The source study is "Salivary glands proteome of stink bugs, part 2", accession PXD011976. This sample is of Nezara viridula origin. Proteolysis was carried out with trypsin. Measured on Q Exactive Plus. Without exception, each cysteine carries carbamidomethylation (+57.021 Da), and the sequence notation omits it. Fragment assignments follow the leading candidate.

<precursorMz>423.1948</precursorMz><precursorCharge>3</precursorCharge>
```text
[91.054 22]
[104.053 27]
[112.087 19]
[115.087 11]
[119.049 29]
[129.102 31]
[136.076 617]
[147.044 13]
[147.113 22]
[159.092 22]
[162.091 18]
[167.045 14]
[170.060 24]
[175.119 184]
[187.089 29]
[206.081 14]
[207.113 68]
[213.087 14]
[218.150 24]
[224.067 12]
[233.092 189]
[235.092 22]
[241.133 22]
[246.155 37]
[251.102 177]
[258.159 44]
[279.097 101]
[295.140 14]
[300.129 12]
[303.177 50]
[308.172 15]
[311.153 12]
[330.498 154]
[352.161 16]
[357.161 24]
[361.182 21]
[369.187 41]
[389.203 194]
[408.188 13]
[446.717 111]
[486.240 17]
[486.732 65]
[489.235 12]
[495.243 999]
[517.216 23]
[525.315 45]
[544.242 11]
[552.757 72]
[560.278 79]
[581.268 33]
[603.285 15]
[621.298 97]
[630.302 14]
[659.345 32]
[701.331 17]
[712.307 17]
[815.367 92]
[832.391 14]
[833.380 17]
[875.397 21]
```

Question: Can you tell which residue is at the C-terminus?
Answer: Arginine, written R.

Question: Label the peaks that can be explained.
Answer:
  175.119 y1 +R
  361.182 y3 +AD
  621.298 y5 +PY
  311.153 y5^2+
  389.203 y6^2+ +R
  446.717 y7^2+ +D
  495.243 y8^2+ +P
  330.498 y8^3+
  552.757 y9^2+ +D
  279.097 b2 +YD
  603.285 y5-18
  875.397 y7-17
  486.240 y8-18^2+
  486.732 y8-17^2+
  544.242 y9-17^2+
  251.102 a2
  213.087 DP internal
  369.187 PDR internal
  112.087 Imm-R-17
  136.076 Imm-Y

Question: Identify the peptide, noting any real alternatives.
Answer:
1. YDPDRPYADR (99%)